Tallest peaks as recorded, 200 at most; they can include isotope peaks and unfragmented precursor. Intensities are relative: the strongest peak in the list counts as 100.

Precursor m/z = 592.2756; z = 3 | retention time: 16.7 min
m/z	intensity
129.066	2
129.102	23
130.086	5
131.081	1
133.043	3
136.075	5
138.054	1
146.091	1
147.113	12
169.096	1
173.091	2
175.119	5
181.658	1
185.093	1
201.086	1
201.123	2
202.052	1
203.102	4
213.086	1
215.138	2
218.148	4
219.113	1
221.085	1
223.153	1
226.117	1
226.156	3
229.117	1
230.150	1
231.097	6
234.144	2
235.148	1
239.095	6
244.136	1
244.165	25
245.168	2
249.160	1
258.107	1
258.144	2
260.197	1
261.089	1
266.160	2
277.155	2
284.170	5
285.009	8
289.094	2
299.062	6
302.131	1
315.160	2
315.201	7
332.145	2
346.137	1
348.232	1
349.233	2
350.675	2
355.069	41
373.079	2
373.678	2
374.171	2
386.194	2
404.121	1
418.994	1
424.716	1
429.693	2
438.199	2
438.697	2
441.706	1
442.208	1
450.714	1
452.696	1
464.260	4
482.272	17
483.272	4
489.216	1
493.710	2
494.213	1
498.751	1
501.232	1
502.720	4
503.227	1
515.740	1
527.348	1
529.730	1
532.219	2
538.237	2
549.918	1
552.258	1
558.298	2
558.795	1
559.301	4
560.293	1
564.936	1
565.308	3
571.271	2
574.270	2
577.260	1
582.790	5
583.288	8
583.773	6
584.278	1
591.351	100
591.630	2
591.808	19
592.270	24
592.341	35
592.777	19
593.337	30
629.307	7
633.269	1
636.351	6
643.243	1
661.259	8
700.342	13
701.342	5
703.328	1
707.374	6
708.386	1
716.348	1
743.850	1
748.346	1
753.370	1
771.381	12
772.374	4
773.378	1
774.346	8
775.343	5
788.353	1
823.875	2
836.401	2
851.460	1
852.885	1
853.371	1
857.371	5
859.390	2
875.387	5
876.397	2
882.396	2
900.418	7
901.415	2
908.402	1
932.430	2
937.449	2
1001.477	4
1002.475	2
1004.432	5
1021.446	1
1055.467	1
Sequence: AGC[Carbamidomethyl]DKEITEAAM[Oxidation]PTHK, probability 0.99
Formula: C72H119N21O27S2; Share of listed intensity explained: 34%; Backbone bonds with an ion: 13 of 15; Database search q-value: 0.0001; Order taken from the database: A1-G2, P13-T14
Peak labels: [(147.113, "y1"), (284.170, "y2"), (482.272, "y4"), (629.307, "y5"), (315.160, "y5++"), (700.342, "y6"), (350.675, "y6++"), (771.381, "y7"), (386.194, "y7++"), (900.418, "y8"), (450.714, "y8++"), (1001.477, "y9"), (501.232, "y9++"), (743.850, "y13++"), (823.875, "y14++"), (129.066, "b2"), (289.094, "b3"), (404.121, "b4"), (532.219, "b5"), (661.259, "b6"), (774.346, "b7"), (875.387, "b8"), (438.199, "b8++"), (1004.432, "b9"), (502.720, "b9++"), (538.237, "b10++"), (129.102, "y1-H2O"), (130.086, "y1-NH3"), (266.160, "y2-H2O"), (464.260, "y4-H2O"), (565.308, "y5-CH4SO"), (753.370, "y7-H2O"), (882.396, "y8-H2O"), (441.706, "y8-H2O++"), (442.208, "y8-NH3++"), (643.243, "b6-H2O"), (857.371, "b8-H2O"), (429.693, "b8-NH3++"), (493.710, "b9-H2O++"), (529.730, "b10-NH3++"), (592.270, "prec+++"), (133.043, "imm C(cam)"), (438.697, "b8++ 13C"), (483.272, "y4 13C"), (494.213, "b9-H2O++ 13C"), (701.342, "y6 13C"), (775.343, "b7 13C"), (876.397, "b8 13C"), (901.415, "y8 13C"), (1002.475, "y9 13C")]

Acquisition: Digestion of the proteins employed trypsin.